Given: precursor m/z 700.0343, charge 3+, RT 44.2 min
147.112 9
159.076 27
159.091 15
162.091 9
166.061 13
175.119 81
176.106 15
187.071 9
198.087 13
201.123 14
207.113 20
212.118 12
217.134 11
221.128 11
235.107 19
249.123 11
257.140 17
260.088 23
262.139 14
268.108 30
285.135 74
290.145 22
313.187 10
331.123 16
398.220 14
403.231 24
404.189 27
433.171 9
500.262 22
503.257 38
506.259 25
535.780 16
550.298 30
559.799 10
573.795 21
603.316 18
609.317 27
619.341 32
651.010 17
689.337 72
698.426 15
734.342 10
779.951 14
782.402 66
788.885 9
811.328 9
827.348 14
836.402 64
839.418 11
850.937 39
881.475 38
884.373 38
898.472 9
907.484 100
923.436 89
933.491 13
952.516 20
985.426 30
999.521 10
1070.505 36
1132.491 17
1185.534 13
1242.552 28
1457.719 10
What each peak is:
  175.119 y1 +R
  506.259 y4 +TTE
  619.341 y5 +L
  782.402 y6 +Y
  881.475 y7 +V
  952.516 y8 +A
  550.298 y9++ +F
  1457.719 y12 +PFN
  850.937 y14++ +SR
  907.484 y15++ +L
  651.010 y16+++ +H
  285.135 b2 +FH
  398.220 b3 +L
  999.521 b8
  500.262 b8++
  573.795 b9++ +F
  609.317 b10++ +A
  898.472 y15-H2O++
  257.140 a2
Candidates, best first:
#1 FHLSRPFNFAVYLTTER | 0.99
Elemental formula: C99H144N26O25 | Precursor mass error: +0.7 ppm | Matched intensity: 41% | Backbone bonds with an ion: 11 of 16 | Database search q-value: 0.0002 | Measured neutral mass: 2097.081 Da | Residues whose order the peaks leave open: S4-R5, P6-N8, T14-E16
Probably mixed in: ASGDFSFWVNDR, charge 2, m/z 700.82; its peaks: b2 159.076, y2 290.145, b4 331.123, y3 404.189, y4 503.257, y5 689.337, y6 836.402, y7 923.436, y8 1070.505, y9 1185.534, y10 1242.552

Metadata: The sample material stems from Drosophila melanogaster. Sample conditions: material: larval hemolymph; genotype: fat body Mgat2-V5-TurboID (Golgi-targeted); treatment: wing disc ablation. Cleavage enzyme: trypsin. Spectra were acquired by HCD fragmentation; the instrument was Q Exactive.